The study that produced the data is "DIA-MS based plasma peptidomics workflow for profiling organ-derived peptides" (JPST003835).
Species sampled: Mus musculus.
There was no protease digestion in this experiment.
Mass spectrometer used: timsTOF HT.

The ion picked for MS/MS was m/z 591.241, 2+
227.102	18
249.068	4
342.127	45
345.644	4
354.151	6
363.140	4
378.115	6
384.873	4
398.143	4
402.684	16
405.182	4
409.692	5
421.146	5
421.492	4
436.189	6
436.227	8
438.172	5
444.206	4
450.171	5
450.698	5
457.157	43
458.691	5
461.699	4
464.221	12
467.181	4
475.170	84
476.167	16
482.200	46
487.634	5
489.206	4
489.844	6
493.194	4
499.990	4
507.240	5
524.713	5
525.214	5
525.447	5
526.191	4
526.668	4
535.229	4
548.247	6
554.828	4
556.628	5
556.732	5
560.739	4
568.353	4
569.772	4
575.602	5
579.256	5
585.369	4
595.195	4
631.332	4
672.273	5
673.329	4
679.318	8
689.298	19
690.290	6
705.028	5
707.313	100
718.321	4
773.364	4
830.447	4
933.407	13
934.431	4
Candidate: NEHTPQPEDD (confidence 99%)
Formula: C47H68N14O22 | Theoretical neutral mass: 1180.4633 Da | Intensity explained: 66% | Bonds covered: 6 of 9 | Measured neutral mass: 1180.467 Da | Order taken from the database: N1-T4
Annotated peaks:
227.10: internal-PE
249.07: y2
342.13: internal-PED
345.64: b6-NH3++
363.14: b3-H2O
378.12: y3
402.68: b7++
457.16: y4-H2O
458.69: b8-NH3++
475.17: y4
482.20: b4
524.71: b9++
525.21: y9-H2O++
579.26: b5
679.32: a6
689.30: b6-H2O
690.29: b6-NH3
707.31: b6
933.41: b8